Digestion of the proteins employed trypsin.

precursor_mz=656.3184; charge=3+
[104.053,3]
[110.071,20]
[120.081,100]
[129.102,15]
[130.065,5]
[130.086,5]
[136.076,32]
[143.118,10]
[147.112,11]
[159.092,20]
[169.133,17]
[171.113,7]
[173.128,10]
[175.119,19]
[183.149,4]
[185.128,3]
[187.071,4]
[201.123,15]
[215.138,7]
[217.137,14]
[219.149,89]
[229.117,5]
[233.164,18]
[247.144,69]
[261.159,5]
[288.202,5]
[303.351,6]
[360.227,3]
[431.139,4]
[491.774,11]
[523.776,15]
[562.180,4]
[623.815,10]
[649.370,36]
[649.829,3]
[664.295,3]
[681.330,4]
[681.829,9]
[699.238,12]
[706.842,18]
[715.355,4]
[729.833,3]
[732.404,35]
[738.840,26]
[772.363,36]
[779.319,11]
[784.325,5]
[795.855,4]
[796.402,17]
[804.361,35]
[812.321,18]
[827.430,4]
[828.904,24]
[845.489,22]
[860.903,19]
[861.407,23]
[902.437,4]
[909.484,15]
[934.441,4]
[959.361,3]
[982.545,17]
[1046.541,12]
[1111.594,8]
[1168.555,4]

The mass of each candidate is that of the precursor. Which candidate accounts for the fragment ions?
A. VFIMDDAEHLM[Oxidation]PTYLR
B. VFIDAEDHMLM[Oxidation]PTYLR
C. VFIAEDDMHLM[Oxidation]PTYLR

A. Totals of matched b and y ions: 15 for A, 10 for B and 12 for C.

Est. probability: 0.99
Fragment ions: 175.119 is y1, 288.202 is y2, 649.370 is y5, 796.402 is y6, 909.484 is y7, 1046.541 is y8, 523.776 is y8++, 623.815 is y10++, 681.330 is y11++, 738.840 is y12++, 804.361 is y13++, 860.903 is y14++, 934.441 is y15++, 247.144 is b2, 360.227 is b3, 732.404 is y6-CH4SO, 845.489 is y7-CH4SO, 982.545 is y8-CH4SO, 491.774 is y8-CH4SO++, 1111.594 is y9-CH4SO, 706.842 is y12-CH4SO++, 729.833 is y12-H2O++, 772.363 is y13-CH4SO++, 795.855 is y13-NH3++, 828.904 is y14-CH4SO++, 902.437 is y15-CH4SO++, 219.149 is a2, 187.071 is internal DA, 233.164 is internal FI-CO, 261.159 is internal FI, 431.139 is internal DDAE, 104.053 is imm M, 110.071 is imm H, 120.081 is imm F, 136.076 is imm Y, 861.407 is y14++ M+1